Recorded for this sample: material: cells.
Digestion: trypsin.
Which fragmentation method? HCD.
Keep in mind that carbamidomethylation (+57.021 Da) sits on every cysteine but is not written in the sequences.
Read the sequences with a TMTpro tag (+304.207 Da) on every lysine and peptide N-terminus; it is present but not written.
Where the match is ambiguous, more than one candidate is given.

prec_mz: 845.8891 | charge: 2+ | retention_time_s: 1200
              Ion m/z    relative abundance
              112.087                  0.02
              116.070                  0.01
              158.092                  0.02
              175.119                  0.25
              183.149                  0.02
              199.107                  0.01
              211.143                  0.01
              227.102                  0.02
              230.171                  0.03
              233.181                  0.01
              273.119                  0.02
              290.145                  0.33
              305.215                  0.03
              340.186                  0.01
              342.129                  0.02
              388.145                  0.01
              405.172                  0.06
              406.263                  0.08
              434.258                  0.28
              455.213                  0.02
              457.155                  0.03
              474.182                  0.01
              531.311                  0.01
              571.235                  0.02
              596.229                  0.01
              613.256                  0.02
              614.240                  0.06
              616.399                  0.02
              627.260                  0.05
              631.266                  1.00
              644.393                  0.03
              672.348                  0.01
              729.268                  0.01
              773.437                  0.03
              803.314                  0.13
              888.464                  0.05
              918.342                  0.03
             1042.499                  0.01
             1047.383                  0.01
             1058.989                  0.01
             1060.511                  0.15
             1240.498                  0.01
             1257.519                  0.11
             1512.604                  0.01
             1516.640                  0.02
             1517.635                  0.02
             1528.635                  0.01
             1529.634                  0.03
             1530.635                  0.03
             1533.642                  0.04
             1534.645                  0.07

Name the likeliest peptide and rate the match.
EPLEDGDPEDDR, probability 0.99

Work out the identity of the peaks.
imm R-NH3 at 112.087 | y1-NH3 at 158.092 | y1 at 175.119 | int(PL-CO) at 183.149 | int(PE-CO) at 199.107 | int(PL) at 211.143 | int(PE) at 227.102 | y2-NH3 at 273.119 | y2 at 290.145 | cleaved tag at 305.215 | int(PLE) at 340.186 | int(DPE) at 342.129 | y3-NH3 at 388.145 | y3 at 405.172 | a1 at 406.263 | b1 at 434.258 | int(PLED) at 455.213 | int(DPED) at 457.155 | b2 at 531.311 | y5-H2O at 613.256 | y5-NH3 at 614.240 | a3 at 616.399 | int(PLEDGD) at 627.260 | y5 at 631.266 | b3 at 644.393 | y6-NH3 at 729.268 | b4 at 773.437 | y7 at 803.314 | b5 at 888.464 | y8 at 918.342 | b7-H2O at 1042.499 | y9 at 1047.383 | b7 at 1060.511 | y11-NH3 at 1240.498 | y11 at 1257.519

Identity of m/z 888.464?
The peak at m/z 888.464 comes from b5, that is, the first 5 residues (EPLED), charge 1+.